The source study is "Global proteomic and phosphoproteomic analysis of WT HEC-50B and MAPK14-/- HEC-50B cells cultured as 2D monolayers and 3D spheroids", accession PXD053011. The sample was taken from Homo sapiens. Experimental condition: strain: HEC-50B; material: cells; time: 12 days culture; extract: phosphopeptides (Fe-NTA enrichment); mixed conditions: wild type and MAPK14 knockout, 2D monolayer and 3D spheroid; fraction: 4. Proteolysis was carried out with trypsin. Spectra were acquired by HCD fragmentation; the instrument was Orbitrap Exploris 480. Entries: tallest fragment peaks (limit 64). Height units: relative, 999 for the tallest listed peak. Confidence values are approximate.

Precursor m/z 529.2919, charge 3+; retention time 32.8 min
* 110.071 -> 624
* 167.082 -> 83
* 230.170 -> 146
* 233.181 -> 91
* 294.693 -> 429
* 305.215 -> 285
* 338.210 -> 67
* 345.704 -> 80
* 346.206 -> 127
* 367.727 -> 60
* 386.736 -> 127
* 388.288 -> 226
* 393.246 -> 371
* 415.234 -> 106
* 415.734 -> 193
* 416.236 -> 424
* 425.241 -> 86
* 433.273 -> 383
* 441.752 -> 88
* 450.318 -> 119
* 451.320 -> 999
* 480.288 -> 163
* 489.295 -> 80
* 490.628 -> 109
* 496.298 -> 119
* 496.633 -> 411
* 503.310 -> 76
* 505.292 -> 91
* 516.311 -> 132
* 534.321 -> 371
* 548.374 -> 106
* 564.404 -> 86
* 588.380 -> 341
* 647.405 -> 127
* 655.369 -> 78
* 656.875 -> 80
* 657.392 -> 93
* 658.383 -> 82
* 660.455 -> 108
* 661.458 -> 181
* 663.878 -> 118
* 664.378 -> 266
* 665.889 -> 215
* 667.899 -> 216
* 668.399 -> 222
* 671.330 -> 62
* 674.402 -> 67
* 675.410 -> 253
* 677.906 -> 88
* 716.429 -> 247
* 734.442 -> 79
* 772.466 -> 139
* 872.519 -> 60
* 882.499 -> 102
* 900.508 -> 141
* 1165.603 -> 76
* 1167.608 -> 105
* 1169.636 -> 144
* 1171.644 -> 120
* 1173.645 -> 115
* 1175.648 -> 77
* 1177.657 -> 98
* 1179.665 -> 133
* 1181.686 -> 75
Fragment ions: {"y1 +K[+304.2071]": 451.320, "y2 +H": 588.380, "y2++": 294.693, "y3 +S": 675.410, "y3++": 338.210, "y4 +P": 772.466, "y4++": 386.736, "b1 +[+304.2071]-Q": 433.273, "b2 +T": 534.321, "b3 +L": 647.405, "y3-NH3": 658.383, "b2-H2O": 516.311, "b4-H3PO4": 716.429, "b6-H3PO4": 900.508, "prec-H3PO4+++": 496.633, "imm. H": 110.071, "intact tag": 305.215}
Putative IDs:
1. [+304.2071]-QTLS[+79.9663]PSHK[+304.2071] 99%
Formula: C54[13C]14H115N14[15N]4O22P; Mass error: +1.1 ppm; Share of listed intensity explained: 46%; Backbone bonds with an ion: 7 of 7; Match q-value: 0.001; Protein match: Zinc finger C2HC domain-containing protein 1A (ZC2HC1A, Q96GY0); Location: 220-227; Organism: Homo sapiens; Specificity: one end was not made by the enzyme